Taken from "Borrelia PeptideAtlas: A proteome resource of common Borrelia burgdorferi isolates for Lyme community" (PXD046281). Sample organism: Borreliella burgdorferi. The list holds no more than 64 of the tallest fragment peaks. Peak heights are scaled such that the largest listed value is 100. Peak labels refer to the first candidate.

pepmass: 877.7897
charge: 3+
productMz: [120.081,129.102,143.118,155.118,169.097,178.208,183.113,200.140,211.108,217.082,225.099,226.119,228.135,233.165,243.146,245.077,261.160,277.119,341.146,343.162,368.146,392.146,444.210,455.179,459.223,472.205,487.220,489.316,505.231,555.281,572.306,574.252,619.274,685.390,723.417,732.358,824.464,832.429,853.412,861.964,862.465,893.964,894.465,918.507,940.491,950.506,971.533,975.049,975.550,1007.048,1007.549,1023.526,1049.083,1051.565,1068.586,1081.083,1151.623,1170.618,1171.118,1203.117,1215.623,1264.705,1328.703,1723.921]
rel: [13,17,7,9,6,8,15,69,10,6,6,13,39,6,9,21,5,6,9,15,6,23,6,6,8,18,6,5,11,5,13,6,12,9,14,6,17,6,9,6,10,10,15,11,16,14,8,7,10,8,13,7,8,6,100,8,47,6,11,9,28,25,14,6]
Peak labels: y4 = 489.316 | y6 = 723.417 | y7 = 824.464 | y8 = 971.533 | y9 = 1068.586 | y10 = 1215.623 | y11 = 1328.703 | y15²⁺ = 893.964 | y16²⁺ = 950.506 | y17²⁺ = 1007.048 | b2 = 228.135 | b3 = 343.162 | b4 = 472.205 | b5 = 619.274 | b6 = 732.358 | y1-H2O = 129.102 | y9-NH3 = 1051.565 | y10-CH4SO = 1151.623 | y11-CH4SO = 1264.705 | y15-CH4SO²⁺ = 861.964 | y16-CH4SO²⁺ = 918.507 | y17-CH4SO²⁺ = 975.049 | b2-NH3 = 211.108 | b4-NH3 = 455.179 | a2 = 200.140 | a4 = 444.210 | int(SE) = 217.082 | int(FI-CO) = 233.165 | int(NK) = 243.146 | int(DE) = 245.077 | int(FI) = 261.160 | int(EF) = 277.119 | int(DEF) = 392.146 | int(SENK) = 459.223 | int(LDEF) = 505.231 | immonium F = 120.081 | y15-CH4SO²⁺ iso1 = 862.465 | y15²⁺ iso1 = 894.465 | y17-CH4SO²⁺ iso1 = 975.550 | y17²⁺ iso1 = 1007.549
Peptide: NLDEFILSENKIM[Oxidation]PFTSFSVRK, almost certain, 99%
Mods: oxidation on M13; Monoisotopic mass: 2630.3414 Da; Intensity explained: 77%; Bonds covered: 13 of 21; Precursor neutral mass: 2630.347 Da; Residues whose order the peaks leave open: N1-L2, S8-K11, S17-F18, S19-K22